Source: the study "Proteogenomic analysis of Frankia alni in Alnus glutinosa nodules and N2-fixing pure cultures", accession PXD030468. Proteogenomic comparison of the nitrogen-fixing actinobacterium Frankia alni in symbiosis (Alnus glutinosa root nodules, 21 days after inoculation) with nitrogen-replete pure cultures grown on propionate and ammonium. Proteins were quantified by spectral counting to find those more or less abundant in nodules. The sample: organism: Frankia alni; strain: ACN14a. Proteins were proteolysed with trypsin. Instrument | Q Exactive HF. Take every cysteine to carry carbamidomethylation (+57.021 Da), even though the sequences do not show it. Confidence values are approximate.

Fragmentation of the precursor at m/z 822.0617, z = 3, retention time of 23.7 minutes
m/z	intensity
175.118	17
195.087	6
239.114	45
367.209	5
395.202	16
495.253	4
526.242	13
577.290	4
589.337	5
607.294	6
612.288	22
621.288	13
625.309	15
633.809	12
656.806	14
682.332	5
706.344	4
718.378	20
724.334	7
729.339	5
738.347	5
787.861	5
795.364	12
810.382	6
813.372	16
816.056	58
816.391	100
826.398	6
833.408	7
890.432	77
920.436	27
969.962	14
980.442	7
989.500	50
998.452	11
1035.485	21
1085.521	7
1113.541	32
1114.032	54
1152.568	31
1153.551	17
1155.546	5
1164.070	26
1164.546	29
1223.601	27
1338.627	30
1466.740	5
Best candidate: HTGVMVGMGQKDAYVGDEAQSKR - high, 99%
Modifications: none
Calculated mass: 2463.1635 Da
Error: -0.1 ppm
Explained intensity: 84%
Bond coverage: 17 of 22
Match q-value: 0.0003
Explained peaks: 816.391 -> b16 2+ | 890.432 -> y8 | 816.056 -> p-H2O 3+ | 989.500 -> y9 | 239.114 -> b2 | 1113.541 -> y21 2+ | 1152.568 -> y10 | 1338.627 -> y12 | 920.436 -> y17 2+ | 1223.601 -> y11 | 1164.070 -> y22 2+ | 612.288 -> b12-H2O 2+ | 1035.485 -> y19 2+ | 718.378 -> y6 | 175.118 -> y1 | 395.202 -> b4 | 813.372 -> b8 | 625.309 -> b6 | 969.962 -> y18 2+ | 656.806 -> b13 2+ | 621.288 -> b12 2+ | 526.242 -> b5 | 795.364 -> b8-H2O | 998.452 -> b10 | 833.408 -> y7 | 980.442 -> b10-H2O | 607.294 -> b6-H2O | 826.398 -> y15 2+ | 729.339 -> b14-H2O 2+ | 682.332 -> b7 | 367.209 -> a4 | 589.337 -> y5 | 1155.546 -> y22-NH3 2+ | 787.861 -> b15 2+ | 738.347 -> b14 2+ | 1466.740 -> y13 | 495.253 -> y9 2+